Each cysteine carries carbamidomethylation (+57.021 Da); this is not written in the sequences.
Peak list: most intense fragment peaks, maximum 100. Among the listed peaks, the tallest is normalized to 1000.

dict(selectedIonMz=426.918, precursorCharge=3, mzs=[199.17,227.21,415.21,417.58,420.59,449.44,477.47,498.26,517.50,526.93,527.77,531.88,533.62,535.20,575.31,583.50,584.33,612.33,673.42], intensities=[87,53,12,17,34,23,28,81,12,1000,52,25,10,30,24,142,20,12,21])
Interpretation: IIVDLIEAQHK
Confidence in the match: high
Cleavages seen: 5 of 10
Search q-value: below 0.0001
Explained peaks:
612.33,y5
477.47,y8²⁺ +DLI
526.93,y9²⁺ +V
583.50,y10²⁺ +I
227.21,b2 +II
498.26,b9²⁺
199.17,a2

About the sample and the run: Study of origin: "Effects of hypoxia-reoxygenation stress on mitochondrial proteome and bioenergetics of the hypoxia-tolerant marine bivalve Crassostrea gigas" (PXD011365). The specimen is from Magallana gigas. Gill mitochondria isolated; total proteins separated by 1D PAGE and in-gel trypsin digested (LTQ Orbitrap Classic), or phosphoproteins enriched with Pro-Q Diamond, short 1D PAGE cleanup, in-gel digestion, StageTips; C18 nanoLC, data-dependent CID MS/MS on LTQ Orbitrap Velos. Proteins were proteolysed with trypsin. The fragment scans are low resolution (about ±0.5 m/z).